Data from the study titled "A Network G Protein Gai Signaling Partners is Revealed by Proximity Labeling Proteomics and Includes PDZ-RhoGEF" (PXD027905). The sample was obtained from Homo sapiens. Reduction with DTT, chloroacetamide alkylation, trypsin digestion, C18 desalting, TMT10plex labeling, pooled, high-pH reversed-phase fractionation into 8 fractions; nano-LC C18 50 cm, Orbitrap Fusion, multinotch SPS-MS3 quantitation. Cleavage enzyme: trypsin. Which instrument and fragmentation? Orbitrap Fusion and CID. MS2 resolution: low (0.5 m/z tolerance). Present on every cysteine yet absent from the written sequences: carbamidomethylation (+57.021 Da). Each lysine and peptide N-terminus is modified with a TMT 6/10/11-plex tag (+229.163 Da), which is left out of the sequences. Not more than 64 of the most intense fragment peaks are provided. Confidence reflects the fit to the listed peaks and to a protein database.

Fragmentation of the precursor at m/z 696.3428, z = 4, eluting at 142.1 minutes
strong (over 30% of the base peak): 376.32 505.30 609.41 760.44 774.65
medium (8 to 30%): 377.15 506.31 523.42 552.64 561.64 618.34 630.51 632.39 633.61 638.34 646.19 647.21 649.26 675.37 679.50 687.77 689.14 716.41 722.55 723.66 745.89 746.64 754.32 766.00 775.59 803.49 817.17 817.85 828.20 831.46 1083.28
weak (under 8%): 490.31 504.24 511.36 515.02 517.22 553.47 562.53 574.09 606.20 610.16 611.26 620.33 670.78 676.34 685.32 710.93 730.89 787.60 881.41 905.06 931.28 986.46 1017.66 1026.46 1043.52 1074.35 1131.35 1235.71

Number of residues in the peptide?
It has 21 residues.

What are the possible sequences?
M(+15.99)AEDEAETIGNLIEECGGLEK (prob. 99%)

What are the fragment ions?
[(376.32, "y1"), (505.30, "y2"), (506.31, "y2 13C"), (618.34, "y3"), (632.39, "y9^2"), (647.21, "b10^2"), (675.37, "y4"), (689.14, "y10^2"), (745.89, "y11^2"), (760.44, "b12^2"), (774.65, "y12^2"), (817.17, "b13^2"), (1083.28, "b18^2"), (1235.71, "b9")]

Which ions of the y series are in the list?
y1, y2, y3, y4, y9, y10, y11 and y12.

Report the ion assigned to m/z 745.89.
The ion y11^2 gives the peak at m/z 745.89; it corresponds to the last 11 residues (NLIEECGGLEK), charge 2+.